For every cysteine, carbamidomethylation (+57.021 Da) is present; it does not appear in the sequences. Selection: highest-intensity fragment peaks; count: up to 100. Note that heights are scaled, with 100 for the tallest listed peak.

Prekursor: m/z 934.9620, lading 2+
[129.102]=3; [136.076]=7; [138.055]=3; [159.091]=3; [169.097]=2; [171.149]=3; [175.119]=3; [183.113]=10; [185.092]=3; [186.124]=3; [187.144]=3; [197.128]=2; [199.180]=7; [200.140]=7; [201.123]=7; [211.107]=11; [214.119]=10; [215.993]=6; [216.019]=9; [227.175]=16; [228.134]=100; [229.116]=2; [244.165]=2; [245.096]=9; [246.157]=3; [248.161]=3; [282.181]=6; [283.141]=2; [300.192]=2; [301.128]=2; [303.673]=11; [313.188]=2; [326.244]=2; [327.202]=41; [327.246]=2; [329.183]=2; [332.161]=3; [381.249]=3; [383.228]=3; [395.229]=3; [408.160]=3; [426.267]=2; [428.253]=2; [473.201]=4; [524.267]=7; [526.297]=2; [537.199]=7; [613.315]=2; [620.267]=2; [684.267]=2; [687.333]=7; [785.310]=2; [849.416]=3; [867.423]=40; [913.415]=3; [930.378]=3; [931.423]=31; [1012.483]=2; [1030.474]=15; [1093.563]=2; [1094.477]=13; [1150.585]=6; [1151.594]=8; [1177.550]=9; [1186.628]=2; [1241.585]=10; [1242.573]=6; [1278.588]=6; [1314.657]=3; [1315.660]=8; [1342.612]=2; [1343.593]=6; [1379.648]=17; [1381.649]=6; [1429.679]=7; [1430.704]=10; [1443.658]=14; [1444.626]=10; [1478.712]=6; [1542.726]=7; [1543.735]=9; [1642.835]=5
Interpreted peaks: 129.102 y1-H2O | 136.076 imm Y | 183.113 int VT-H2O | 186.124 int NV-CO | 200.140 a2 | 201.123 int VT | 211.107 b2-NH3 | 214.119 int NV | 228.134 b2 | 245.096 int PM[Oxidation] | 248.161 y2 | 282.181 int VVT-H2O | 300.192 int VVT | 313.188 int NVV | 327.202 b3 | 395.229 y3 | 408.160 int YPM[Oxidation] | 426.267 b4 | 524.267 y4 | 537.199 int PM[Oxidation]YE | 684.267 int PM[Oxidation]YEF | 687.333 y5 | 867.423 y7-CH4SO | 913.415 y7-H2O | 931.423 y7 | 1094.477 y8 | 1177.550 y9-CH4SO | 1342.612 y10 | 1379.648 y11-CH4SO | 1443.658 y11 | 1478.712 y12-CH4SO | 1542.726 y12 | 1543.735 y12 isotope
Peptide call: LNVVTTFYPM[Oxidation]YEFTK
Certainty: 99%
Modified residues: oxidation on M10
Chemical formula: C89H129N17O25S
Monoisotopic mass: 1867.9066 Da
Precursor mass error: +1.5 ppm
Protein: Zinc ABC transporter substrate-binding protein AdcA (IGS65_001820, A0AAX1K462)
Species: Streptococcus mutans

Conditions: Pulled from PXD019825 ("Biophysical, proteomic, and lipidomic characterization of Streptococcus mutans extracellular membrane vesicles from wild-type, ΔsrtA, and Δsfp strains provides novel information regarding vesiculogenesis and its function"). Organism of origin: Streptococcus mutans serotype C. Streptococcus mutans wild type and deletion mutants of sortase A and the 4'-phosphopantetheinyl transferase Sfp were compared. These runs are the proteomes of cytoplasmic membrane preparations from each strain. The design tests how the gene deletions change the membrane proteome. Sample conditions: material: cytoplasmic membrane; medium: Terleckyj defined medium; genotype: wild type. Protease: trypsin. Recorded on Q Exactive HF.